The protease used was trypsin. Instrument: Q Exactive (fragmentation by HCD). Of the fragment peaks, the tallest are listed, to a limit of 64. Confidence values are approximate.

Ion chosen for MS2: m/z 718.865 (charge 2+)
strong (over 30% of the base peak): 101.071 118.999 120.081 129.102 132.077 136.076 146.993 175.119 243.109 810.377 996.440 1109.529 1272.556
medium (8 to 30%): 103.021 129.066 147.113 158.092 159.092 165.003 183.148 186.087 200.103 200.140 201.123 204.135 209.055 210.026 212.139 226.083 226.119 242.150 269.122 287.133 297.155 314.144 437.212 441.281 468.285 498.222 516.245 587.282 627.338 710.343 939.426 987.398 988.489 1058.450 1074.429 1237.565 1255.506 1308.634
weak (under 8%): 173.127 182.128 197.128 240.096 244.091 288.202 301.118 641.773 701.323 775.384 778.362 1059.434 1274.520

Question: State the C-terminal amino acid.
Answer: Arginine [R].

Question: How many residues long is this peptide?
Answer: The peptide is 12 residues long.

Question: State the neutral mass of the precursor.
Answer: The calculation (m/z − 1.00728) × 2 returns 1435.715 Da.

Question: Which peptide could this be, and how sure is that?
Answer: KAQLGEPFEFDR
Confidence in the match: 99%

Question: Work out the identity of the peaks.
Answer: {"Imm-Q": 101.071, "Imm-F": 120.081, "y_1-NH3": 158.092, "y_1": 175.119, "b_2-H2O": 182.128, "b_2": 200.140, "y_3": 437.212, "b_4": 441.281, "b_6": 627.338, "p-NH3^2": 710.343, "y_6": 810.377, "y_7": 939.426, "y_8": 996.440, "y_9": 1109.529, "y_10": 1237.565, "y_11": 1308.634}

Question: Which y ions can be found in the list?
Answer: y1, y3, y6, y7, y8, y9, y10 and y11.

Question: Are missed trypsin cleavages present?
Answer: missed=1; after K1.

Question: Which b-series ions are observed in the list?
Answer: b2, b4 and b6.